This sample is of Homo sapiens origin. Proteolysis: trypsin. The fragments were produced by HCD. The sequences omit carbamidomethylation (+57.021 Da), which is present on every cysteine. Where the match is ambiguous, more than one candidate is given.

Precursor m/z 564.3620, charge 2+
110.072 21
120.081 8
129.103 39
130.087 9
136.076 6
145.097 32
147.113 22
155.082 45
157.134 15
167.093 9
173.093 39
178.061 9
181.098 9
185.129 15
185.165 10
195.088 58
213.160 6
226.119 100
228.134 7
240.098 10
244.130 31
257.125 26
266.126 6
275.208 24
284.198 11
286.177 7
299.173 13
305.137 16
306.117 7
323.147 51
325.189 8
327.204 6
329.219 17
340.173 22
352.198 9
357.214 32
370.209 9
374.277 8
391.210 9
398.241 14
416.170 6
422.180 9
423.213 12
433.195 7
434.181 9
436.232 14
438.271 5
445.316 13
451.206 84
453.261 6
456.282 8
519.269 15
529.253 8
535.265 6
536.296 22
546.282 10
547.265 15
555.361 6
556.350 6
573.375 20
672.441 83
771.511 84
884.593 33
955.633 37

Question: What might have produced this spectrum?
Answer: ATALVVQAVKK
Confidence in the match: firm

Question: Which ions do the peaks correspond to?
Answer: 129.103 [y1-H2O]; 130.087 [y1-NH3]; 145.097 [a2]; 147.113 [y1]; 155.082 [b2-H2O]; 157.134 [int. AL-CO]; 173.093 [b2]; 185.129 [int. AL]; 185.165 [int. LV-CO]; 213.160 [int. LV]; 226.119 [b3-H2O]; 228.134 [int. VQ]; 244.130 [b3]; 275.208 [y2]; 284.198 [int. ALV]; 286.177 [int. TAL]; 299.173 [int. VQA]; 327.204 [int. VVQ]; 329.219 [a4]; 357.214 [b4]; 374.277 [y3]; 398.241 [int. VVQA]; 438.271 [b5-H2O]; 445.316 [y4]; 456.282 [b5]; 556.350 [y5-NH3]; 573.375 [y5]; 672.441 [y6]; 771.511 [y7]; 884.593 [y8]; 955.633 [y9]

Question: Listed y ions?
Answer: y1, y2, y3, y4, y5, y6, y7, y8 and y9.

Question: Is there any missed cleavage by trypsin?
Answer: 1 (after K10).

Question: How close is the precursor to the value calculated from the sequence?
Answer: By calculation the m/z is 564.3610, which means an error of +1.8 ppm.

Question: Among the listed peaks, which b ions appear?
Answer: b2, b3, b4 and b5.